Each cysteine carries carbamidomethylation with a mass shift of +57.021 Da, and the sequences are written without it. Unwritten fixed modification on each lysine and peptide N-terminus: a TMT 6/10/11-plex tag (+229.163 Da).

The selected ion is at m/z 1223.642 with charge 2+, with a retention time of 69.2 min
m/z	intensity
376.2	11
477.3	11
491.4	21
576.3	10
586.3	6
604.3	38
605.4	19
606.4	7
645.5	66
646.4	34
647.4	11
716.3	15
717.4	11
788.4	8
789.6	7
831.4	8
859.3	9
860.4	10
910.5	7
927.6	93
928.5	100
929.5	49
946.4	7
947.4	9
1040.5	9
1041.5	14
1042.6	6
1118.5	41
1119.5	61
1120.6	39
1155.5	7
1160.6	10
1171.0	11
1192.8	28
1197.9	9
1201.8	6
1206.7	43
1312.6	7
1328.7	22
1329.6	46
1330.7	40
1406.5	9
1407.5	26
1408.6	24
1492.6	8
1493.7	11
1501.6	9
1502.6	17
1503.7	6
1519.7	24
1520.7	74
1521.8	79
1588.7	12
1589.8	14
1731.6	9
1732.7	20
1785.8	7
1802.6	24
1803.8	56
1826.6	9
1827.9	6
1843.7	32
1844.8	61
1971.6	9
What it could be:
1) SSSLPSASGDSSNLPNAPATK (99%)
Modifications: only the fixed ones
Intensity explained: 43%
Bond coverage: 11 of 20
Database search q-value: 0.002
Precursor neutral mass: 2445.269 Da
Peak identities: b8-H2O (928.5), y7 (927.6), y4 (645.5), b8-H2O isotope (929.5), b10 (1118.5), b4 (604.3), y4 isotope (646.4), b14 (1519.7), y11 (1328.7), b3 (491.4), b4 isotope (605.4), b14-NH3 (1502.6), y5 (716.3), y1 or a2 (376.2), y2 (477.3), a4 (576.3), b7 (859.3), y8 (1040.5), b13 (1406.5), b14-H2O (1501.6), a7 (831.4), b6 (788.4), b8 (946.4), y7-NH3 (910.5), b14-NH3 isotope (1503.7), b4-H2O (586.3)

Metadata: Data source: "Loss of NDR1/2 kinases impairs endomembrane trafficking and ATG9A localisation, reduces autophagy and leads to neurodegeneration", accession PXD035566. The origin of the sample is Mus musculus. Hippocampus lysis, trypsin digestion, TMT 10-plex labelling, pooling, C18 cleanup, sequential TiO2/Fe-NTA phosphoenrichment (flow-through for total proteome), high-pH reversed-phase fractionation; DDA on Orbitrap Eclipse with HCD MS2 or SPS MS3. Protein cleavage by trypsin. Precursors were fragmented using CID; instrument: Orbitrap Eclipse. Fragments were measured at unit resolution, so match them within 0.5 m/z.